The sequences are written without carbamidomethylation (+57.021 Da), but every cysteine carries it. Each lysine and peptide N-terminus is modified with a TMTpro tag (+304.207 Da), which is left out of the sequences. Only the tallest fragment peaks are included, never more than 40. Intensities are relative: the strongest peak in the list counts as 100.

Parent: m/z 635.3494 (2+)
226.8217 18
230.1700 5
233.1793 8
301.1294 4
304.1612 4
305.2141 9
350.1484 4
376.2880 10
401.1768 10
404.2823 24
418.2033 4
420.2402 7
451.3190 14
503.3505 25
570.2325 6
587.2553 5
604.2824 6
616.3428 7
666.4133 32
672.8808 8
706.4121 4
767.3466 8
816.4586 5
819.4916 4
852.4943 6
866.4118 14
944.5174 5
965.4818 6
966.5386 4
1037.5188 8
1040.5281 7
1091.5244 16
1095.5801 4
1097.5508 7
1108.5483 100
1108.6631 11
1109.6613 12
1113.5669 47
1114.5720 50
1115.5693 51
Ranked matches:
  VVYWNER, probability 99%
PTMs: only the fixed ones | Elemental formula: C53[13C]7H89N13[15N]2O15 | Calculated mass: 1268.6838 Da | Precursor mass error: +0.3 ppm | Intensity explained: 29% | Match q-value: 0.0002
Fragment matches: y2 = 304.1612, y3 = 418.2033, y4 = 604.2824, y5 = 767.3466, y6 = 866.4118, b1 = 404.2823, b2 = 503.3505, b3 = 666.4133, b4 = 852.4943, b5 = 966.5386, b6 = 1095.5801, y3-17 = 401.1768, y4-17 = 587.2553, a1 = 376.2880, whole tag = 305.2141

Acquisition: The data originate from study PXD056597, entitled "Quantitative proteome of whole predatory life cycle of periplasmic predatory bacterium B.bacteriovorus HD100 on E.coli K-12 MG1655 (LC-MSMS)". The sample analysed here came from Bdellovibrio bacteriovorus HD100. The sample: strain: HD100 and K-12 MG1655; material: cell pellet; genotype: wild type; medium: Ca/HEPES buffer. Digestion was done with trypsin. Note that the instrument was Orbitrap Fusion Lumos.